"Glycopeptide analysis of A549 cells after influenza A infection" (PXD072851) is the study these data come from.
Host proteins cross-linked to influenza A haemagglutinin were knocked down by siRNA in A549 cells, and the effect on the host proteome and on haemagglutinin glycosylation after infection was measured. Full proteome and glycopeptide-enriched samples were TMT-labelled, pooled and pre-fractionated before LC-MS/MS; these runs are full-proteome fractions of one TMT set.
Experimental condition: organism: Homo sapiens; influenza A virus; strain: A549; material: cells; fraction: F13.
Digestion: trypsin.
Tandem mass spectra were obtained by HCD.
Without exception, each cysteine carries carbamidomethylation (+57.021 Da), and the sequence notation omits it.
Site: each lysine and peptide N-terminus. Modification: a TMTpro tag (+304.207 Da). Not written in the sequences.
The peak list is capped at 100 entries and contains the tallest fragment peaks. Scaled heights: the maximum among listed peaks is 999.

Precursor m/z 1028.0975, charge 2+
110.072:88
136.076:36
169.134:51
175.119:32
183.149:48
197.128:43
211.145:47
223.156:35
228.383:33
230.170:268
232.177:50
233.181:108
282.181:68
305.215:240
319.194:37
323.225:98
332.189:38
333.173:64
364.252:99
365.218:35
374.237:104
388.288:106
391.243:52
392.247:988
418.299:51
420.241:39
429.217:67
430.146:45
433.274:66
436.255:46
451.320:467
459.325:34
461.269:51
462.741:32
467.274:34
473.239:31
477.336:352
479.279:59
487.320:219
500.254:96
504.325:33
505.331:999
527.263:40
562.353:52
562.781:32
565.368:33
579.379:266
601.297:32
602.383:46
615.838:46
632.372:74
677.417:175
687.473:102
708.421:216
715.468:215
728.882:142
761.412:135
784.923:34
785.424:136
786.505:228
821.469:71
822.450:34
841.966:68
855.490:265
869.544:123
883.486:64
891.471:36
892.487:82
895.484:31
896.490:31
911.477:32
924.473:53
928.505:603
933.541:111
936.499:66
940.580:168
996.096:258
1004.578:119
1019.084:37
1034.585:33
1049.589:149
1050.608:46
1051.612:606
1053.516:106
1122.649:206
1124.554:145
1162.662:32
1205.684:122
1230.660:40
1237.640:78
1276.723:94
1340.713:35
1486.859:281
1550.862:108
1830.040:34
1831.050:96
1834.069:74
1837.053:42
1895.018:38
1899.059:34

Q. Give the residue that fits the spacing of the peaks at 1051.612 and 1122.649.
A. For a gap of 71.037, the match is alanine (A), with residue mass 71.037.

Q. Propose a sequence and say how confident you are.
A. SIPLAM[Oxidation]APVFEQK
Match confidence: 99%

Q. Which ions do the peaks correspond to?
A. {"169.134": "internal PV-CO", "183.149": "internal IP-CO", "197.128": "internal PV", "211.145": "internal IP", "282.181": "internal PLA", "305.215": "cleaved tag", "364.252": "a1", "392.247": "b1", "429.217": "internal PLAM[Oxidation]", "451.320": "y1", "473.239": "internal PVFE", "477.336": "a2", "487.320": "b2-H2O", "500.254": "internal PLAM[Oxidation]A", "505.331": "b2", "562.353": "y2-NH3", "579.379": "y2", "601.297": "internal PVFEQ", "602.383": "b3", "687.473": "a4", "708.421": "y3", "715.468": "b4", "786.505": "b5", "855.490": "y4", "869.544": "b6-CH4SO", "933.541": "b6", "940.580": "b7-CH4SO", "996.096": "prec-CH4SO 2+", "1004.578": "b7", "1019.084": "prec-H2O 2+", "1034.585": "y6-NH3", "1051.612": "y6", "1122.649": "y7", "1205.684": "y8-CH4SO", "1276.723": "y9-CH4SO", "1340.713": "y9", "1486.859": "y11-CH4SO", "1550.862": "y11"}

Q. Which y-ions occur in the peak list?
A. y1, y2, y3, y4, y6, y7, y9 and y11.

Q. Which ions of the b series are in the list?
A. b1, b2, b3, b4, b5, b6 and b7.

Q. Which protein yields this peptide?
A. Coatomer subunit gamma-2 (COPG2, Q9UBF2, Homo sapiens), residues 578 to 590.